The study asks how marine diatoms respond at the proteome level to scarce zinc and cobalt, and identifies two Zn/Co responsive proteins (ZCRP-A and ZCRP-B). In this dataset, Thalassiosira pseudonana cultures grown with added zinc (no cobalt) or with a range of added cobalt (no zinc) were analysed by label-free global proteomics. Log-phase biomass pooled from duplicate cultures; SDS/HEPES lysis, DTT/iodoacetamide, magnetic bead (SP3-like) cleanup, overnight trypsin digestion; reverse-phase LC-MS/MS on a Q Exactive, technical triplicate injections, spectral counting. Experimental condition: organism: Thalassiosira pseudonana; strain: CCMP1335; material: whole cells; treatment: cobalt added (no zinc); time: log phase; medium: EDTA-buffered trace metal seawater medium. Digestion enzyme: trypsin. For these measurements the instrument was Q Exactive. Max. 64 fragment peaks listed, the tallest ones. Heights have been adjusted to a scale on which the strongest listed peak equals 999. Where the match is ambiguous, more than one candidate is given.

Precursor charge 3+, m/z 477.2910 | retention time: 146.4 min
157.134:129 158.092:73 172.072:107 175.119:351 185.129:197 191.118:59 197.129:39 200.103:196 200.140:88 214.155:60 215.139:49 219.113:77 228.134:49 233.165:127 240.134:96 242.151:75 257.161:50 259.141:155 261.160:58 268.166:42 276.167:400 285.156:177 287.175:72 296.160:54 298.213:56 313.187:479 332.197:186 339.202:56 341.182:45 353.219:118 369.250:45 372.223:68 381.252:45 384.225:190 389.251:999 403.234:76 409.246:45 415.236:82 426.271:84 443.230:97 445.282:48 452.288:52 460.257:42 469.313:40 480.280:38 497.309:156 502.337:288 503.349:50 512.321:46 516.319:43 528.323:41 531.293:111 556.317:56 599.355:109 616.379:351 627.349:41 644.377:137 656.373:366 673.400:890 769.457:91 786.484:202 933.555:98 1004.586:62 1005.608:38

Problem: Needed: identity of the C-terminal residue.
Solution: R = arginine.

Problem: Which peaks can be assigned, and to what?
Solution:
* 175.12 = y1+ +R
* 276.17 = y2+ +T
* 389.25 = y3+ +I
* 502.34 = y4+ +I
* 616.38 = y5+ +N
* 673.40 = y6+ +G
* 786.48 = y7+ +L
* 933.56 = y8+ +F
* 1004.59 = y9+ +A
* 185.13 = b2+ +IA
* 313.19 = b3+ +Q
* 426.27 = b4+ +L
* 497.31 = b5+ +A
* 644.38 = b6+ +F
* 158.09 = y1-NH3+
* 259.14 = y2-NH3+
* 372.22 = y3-NH3+
* 599.36 = y5-NH3+
* 656.37 = y6-NH3+
* 769.46 = y7-NH3+
* 296.16 = b3-NH3+
* 409.25 = b4-NH3+
* 480.28 = b5-NH3+
* 627.35 = b6-NH3+
* 157.13 = a2+
* 469.31 = a5+
* 172.07 = int GN
* 191.12 = int AF-CO
* 197.13 = int IT-H2O
* 200.10 = int AQ
* 200.14 = int NI-CO
* 214.16 = int QL-CO
* 215.14 = int IT
* 219.11 = int AF
* 228.13 = int NI
* 233.17 = int FL-CO
* 242.15 = int QL
* 261.16 = int FL
* 285.16 = int LGN
* 332.20 = int LAF
* 384.23 = int AQLA
* 445.28 = int LAFL
* 460.26 = int QLAF

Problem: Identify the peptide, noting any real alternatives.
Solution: IAQLAFLGNIITR
Confidence: 99%